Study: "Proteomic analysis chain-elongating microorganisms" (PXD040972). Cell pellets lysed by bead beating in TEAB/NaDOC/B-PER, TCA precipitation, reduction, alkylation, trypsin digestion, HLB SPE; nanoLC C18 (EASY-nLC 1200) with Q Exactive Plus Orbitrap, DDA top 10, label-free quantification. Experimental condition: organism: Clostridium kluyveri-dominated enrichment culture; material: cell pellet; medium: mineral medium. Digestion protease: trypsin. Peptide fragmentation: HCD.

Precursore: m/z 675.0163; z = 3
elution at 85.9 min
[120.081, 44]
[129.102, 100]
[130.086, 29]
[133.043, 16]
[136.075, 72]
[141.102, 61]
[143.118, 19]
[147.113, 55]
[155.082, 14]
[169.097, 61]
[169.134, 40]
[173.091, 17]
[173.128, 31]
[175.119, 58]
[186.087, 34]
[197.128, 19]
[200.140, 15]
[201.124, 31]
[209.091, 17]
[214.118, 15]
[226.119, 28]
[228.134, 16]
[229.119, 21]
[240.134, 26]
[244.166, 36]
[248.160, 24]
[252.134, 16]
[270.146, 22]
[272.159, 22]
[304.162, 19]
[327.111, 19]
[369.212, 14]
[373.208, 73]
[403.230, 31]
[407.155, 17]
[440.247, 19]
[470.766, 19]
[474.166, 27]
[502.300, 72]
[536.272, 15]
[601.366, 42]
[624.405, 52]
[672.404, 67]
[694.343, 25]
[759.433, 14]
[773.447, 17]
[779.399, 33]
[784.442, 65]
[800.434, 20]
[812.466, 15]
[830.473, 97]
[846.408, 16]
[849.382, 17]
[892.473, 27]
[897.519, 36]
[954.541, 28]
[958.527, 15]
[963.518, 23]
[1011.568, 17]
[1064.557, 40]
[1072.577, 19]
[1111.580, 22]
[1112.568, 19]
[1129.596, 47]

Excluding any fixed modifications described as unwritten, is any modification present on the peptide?
No, none to report.

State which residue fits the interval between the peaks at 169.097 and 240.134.
Gap of 71.037 observed, consistent with residue mass 71.037 for alanine (A).

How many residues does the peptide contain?
The peptide has 18 residues.

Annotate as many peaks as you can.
[(129.102, "y1-18"), (130.086, "y1-17"), (136.075, "imm. Y"), (141.102, "a2"), (147.113, "y1"), (169.097, "b2"), (240.134, "b3"), (252.134, "int(PAT-18)"), (270.146, "int(PAT)"), (272.159, "int(ATV)"), (369.212, "int(PATV)"), (373.208, "y3"), (407.155, "int(YEN)"), (440.247, "b5"), (536.272, "y4"), (779.399, "y6"), (846.408, "b8"), (892.473, "y7"), (963.518, "y8"), (1064.557, "y9")]

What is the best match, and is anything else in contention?
1. APATVYENLTAIDKYPEK (confidence 0.99)